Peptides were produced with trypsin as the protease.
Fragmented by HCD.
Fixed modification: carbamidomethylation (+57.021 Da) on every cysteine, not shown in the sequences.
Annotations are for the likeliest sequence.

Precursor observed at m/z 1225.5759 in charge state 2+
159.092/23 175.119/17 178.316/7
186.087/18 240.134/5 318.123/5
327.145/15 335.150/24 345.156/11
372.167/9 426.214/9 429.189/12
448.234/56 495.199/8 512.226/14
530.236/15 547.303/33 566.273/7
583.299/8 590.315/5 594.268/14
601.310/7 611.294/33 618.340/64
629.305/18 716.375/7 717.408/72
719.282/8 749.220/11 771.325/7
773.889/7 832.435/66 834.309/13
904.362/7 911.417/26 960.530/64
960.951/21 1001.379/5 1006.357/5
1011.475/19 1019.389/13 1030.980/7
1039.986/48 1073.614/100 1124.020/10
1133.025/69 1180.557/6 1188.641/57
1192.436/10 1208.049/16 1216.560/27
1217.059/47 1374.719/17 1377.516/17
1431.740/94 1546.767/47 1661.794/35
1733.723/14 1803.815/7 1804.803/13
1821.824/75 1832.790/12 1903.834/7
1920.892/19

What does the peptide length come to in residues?
The peptide has 21 residues.

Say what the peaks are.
{"159.092": "Imm-W", "175.119": "y1", "186.087": "b2", "318.123": "y2-NH3", "327.145": "WGT-H2O internal", "335.150": "y2", "345.156": "WGT internal", "372.167": "b3", "429.189": "b4", "448.234": "y3", "512.226": "b5-H2O", "530.236": "b5", "547.303": "y4", "601.310": "y5-NH3", "611.294": "b6-H2O", "618.340": "y5", "629.305": "b6", "716.375": "y12^2", "717.408": "y6", "771.325": "b7-H2O", "773.889": "y13^2", "832.435": "y7", "904.362": "b8", "911.417": "y15^2", "960.530": "y8", "960.951": "y16^2", "1001.379": "b9-H2O", "1011.475": "y17^2", "1019.389": "b9", "1030.980": "y18-H2O^2", "1039.986": "y18^2", "1073.614": "y9", "1124.020": "y19-H2O^2", "1133.025": "y19^2", "1188.641": "y10", "1216.560": "p-H2O^2", "1217.059": "p-NH3^2", "1374.719": "y11", "1377.516": "b12", "1431.740": "y12", "1546.767": "y13", "1661.794": "y14", "1733.723": "b15", "1803.815": "y15-H2O", "1804.803": "y15-NH3", "1821.824": "y15", "1832.790": "b16", "1903.834": "b17", "1920.892": "y16"}

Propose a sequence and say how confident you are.
GQWGTVCDDGWDIKDVAVLCR
Probability: 0.90
Other possibilities: -

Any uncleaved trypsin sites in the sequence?
Missed cleavages: 1; C-terminal to K14.

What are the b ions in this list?
b2, b3, b4, b5, b6, b8, b9, b12, b15, b16 and b17.